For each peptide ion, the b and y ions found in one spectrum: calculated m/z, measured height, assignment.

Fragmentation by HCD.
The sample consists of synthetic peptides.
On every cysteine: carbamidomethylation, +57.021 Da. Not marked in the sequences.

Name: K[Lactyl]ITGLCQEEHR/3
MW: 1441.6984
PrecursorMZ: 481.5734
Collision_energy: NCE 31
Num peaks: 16
156.59 16 y2^2+
175.12 100 y1
285.64 2 y4^2+
293.18 5 b5^2+
312.18 71 y2
314.21 45 b2
349.66 2 y5^2+
415.26 16 b3
429.68 2 y6^2+
441.22 63 y3
472.28 77 b4
514.73 28 y8^2+
570.26 97 y4
585.36 37 b5
698.32 96 y5
1028.46 13 y8

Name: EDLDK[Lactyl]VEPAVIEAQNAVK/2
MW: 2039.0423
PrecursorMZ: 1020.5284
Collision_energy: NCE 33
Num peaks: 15
147.11 12 y1
245.08 22 b2
358.16 13 b3
431.26 13 y4
473.19 17 b4
559.32 16 y5
630.36 30 y6
673.30 23 b5
759.40 22 y7
772.37 7 b6
872.48 29 y8
971.55 10 y9
1139.64 100 y11
1268.68 51 y12
1367.75 21 y13

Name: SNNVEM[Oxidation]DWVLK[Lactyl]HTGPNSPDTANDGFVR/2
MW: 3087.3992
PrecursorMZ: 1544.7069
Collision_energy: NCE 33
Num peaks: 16
175.12 28 y1
202.08 19 b2
316.13 16 b3
415.19 14 b4
478.28 100 y4
544.24 5 b5
593.30 8 y5
778.38 8 y7
879.43 48 y8
994.46 7 y9
1091.51 19 y10
1178.54 10 y11
1389.64 14 y13
1446.66 23 y14
1547.71 19 y15
1684.77 15 y16